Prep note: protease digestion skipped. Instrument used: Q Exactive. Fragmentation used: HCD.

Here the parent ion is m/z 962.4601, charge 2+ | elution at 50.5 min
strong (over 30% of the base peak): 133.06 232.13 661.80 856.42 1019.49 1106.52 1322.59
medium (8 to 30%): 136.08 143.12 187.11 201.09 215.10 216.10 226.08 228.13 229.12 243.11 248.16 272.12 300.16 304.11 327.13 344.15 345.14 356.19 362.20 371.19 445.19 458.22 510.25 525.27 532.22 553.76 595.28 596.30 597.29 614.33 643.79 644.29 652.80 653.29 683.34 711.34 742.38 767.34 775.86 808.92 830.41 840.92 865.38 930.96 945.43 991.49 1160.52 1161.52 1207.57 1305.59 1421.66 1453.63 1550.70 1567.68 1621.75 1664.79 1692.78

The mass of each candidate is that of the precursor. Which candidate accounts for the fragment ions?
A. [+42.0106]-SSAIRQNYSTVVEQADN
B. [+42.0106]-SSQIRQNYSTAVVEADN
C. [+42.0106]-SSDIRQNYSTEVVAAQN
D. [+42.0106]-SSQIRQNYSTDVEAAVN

Chosen: D ([+42.0106]-SSQIRQNYSTDVEAAVN). How many b and y ions does each candidate match? 1 for A, 11 for B, 2 for C and 20 for D.

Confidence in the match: 99%
Identified fragments: 133.06 y1 | 136.08 Imm-Y | 201.09 internal EA | 215.10 y2-NH3 | 216.10 internal SQ | 229.12 internal VE | 232.13 y2 | 243.11 internal QN | 272.12 internal EAA | 300.16 internal VEA | 304.11 internal STD | 327.13 b3-H2O | 344.15 internal DVE | 345.14 b3 | 356.19 y4-H2O | 371.19 internal VEAA | 445.19 internal TDVE | 458.22 b4 | 510.25 b8^2 | 553.76 b9^2 | 595.28 b10-H2O^2 | 614.33 b5 | 652.80 b11-H2O^2 | 653.29 b11-NH3^2 | 661.80 b11^2 | 711.34 b12^2 | 742.38 b6 | 767.34 b13-NH3^2 | 775.86 b13^2 | 856.42 b7 | 991.49 a8 | 1019.49 b8 | 1106.52 b9 | 1207.57 b10 | 1322.59 b11 | 1421.66 b12 | 1550.70 b13 | 1621.75 b14 | 1664.79 a15 | 1692.78 b15